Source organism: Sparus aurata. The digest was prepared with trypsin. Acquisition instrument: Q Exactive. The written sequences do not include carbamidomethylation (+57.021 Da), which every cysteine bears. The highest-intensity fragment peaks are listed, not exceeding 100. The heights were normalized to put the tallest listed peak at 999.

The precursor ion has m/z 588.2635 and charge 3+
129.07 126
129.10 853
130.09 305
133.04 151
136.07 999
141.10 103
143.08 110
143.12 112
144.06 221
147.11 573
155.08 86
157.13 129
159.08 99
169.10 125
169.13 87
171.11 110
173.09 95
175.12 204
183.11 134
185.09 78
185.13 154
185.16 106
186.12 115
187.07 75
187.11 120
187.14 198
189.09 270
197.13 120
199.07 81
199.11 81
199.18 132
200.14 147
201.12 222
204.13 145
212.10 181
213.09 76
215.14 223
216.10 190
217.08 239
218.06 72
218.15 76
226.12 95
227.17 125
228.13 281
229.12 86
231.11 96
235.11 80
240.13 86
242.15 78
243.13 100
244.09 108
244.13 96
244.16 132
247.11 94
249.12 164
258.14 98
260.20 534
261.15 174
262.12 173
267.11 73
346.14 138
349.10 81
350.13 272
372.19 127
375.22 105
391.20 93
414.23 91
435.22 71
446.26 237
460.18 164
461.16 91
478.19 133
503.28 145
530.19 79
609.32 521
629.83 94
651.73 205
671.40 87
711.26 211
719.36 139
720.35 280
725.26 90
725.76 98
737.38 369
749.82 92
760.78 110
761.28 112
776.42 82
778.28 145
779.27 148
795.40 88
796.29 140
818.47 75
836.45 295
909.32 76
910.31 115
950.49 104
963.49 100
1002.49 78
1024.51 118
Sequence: DTFNTCGMVQYADIK (99%)
Modified residues: only the fixed ones | Matched intensity: 47% | Protein's organism: Sparus aurata | Measured neutral mass: 1761.769 Da
Matched peaks:
m/z 129.10: y1-H2O
m/z 130.09: y1-NH3
m/z 133.04: immonium C(cam)
m/z 136.07: immonium Y
m/z 147.11: y1
m/z 189.09: a2
m/z 199.07: b2-H2O
m/z 217.08: b2
m/z 260.20: y2
m/z 346.14: b3-H2O
m/z 349.10: internal CGM
m/z 350.13: internal YAD
m/z 375.22: y3
m/z 446.26: y4
m/z 460.18: b4-H2O
m/z 461.16: b4-NH3
m/z 478.19: b4
m/z 609.32: y5
m/z 719.36: y6-H2O
m/z 720.35: y6-NH3
m/z 737.38: y6
m/z 778.28: b7-H2O
m/z 779.27: b7-NH3
m/z 796.29: b7
m/z 836.45: y7
m/z 909.32: b8-H2O
m/z 910.31: b8-NH3
m/z 1024.51: y9